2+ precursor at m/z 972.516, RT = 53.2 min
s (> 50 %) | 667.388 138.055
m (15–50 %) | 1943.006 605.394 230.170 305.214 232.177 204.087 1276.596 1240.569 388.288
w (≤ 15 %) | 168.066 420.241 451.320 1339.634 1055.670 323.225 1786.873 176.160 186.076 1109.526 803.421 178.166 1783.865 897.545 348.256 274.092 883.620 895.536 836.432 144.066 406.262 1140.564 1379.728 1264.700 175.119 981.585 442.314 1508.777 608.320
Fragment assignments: 305.214 is cleaved tag, 420.241 is b1, 451.320 is y1, 605.394 is y3, 608.320 is b3, 836.432 is b5, 1109.526 is b8, 1240.569 is b9, 1339.634 is b10
Rank 1: [TMTpro]-DTSVEGSEMVPGK[TMTpro]
Confidence: almost certain
Alternatives: -
Elemental formula: C70[13C]14H140N16[15N]4O29S; Matched intensity: 23%; Bonds covered: 7 of 12; Source protein: Regulator of chromosome condensation 1 (Rcc1, A0A8I6AEW5); Position in protein: 183-195; Taxon: Rattus norvegicus; Order not fixed by the main ion series: T2-S3, V4-E5, G6-E8, P11-G12

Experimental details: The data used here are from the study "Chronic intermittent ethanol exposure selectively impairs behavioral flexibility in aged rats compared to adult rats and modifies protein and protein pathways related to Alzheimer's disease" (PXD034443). Material from Rattus norvegicus was analysed. The sample: material: hippocampus; time: aged (70 weeks old at start); tmt mix: ethanol gavage and water gavage rats; fraction: 16. Protein digestion was performed with trypsin. Mass spectrometer: Q Exactive HF.